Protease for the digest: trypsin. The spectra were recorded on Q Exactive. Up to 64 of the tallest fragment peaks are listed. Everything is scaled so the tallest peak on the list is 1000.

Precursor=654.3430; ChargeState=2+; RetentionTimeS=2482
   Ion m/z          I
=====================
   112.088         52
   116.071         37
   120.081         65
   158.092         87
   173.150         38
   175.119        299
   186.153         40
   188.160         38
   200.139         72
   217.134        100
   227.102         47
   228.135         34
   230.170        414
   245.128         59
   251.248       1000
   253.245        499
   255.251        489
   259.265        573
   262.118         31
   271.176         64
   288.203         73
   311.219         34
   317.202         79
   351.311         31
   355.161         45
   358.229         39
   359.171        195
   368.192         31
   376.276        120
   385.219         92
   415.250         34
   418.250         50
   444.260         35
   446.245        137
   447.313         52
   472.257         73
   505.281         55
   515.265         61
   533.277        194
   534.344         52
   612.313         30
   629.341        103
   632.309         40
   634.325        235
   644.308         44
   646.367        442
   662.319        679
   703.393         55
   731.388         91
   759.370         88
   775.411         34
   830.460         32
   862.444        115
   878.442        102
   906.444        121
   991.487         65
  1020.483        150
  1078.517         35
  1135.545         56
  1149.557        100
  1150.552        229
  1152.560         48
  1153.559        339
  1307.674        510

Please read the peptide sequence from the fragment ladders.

Since the precursor at m/z 654.3430 has charge 2+, its neutral mass is 1306.671 Da.

Reading from the C-terminal end, the y series starts at water plus a proton (19.018):
y1 175.119: +156.101 = R
y2 288.203: +113.084 = L/I
y? 646.367: +358.164 = residues not identified by this step
y? 775.411: +129.044 = E
y? 862.444: +87.033 = S
y? 991.487: +129.043 = E
From the final y ion to the full peptide (MH+): 316.19 = S with the terminal +229.16

b ions in order from the N-terminus, measured from a proton (1.007):
b1 317.202: +316.195 = S with the terminal +229.16
b2 446.245: +129.043 = E
b3 533.277: +87.032 = S
b4 662.319: +129.042 = E
b5 759.370: +97.051 = P
b6 906.444: +147.074 = F
b7 1020.483: +114.039 = N
Step from the final b ion to the whole peptide (MH+ - H2O): 269.19 = possibly L/I + R

Match: (+229.16)-SESEPFNLR, calculated mass 1306.672 Da. The mass differences alone cannot distinguish L from I.

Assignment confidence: 0.99
Fragment matches: b4 (662.32), parent (1307.67), y5 (646.37), tag ion (230.17), y1 (175.12), a4 (634.33), internal-PFN (359.17), b3 (533.28), b7 (1020.48), b2 (446.25), b6 (906.44), y7 (862.44), y5-NH3 (629.34), a6 (878.44), y3-NH3 (385.22), b5 (759.37), y1-NH3 (158.09), b1 (317.20), internal-PFNL (472.26), y2 (288.20), y8 (991.49), F immonium (120.08), y2-NH3 (271.18), b3-H2O (515.27), a3 (505.28), R-NH3 immonium (112.09), a2 (418.25), b4-H2O (644.31), y6 (775.41)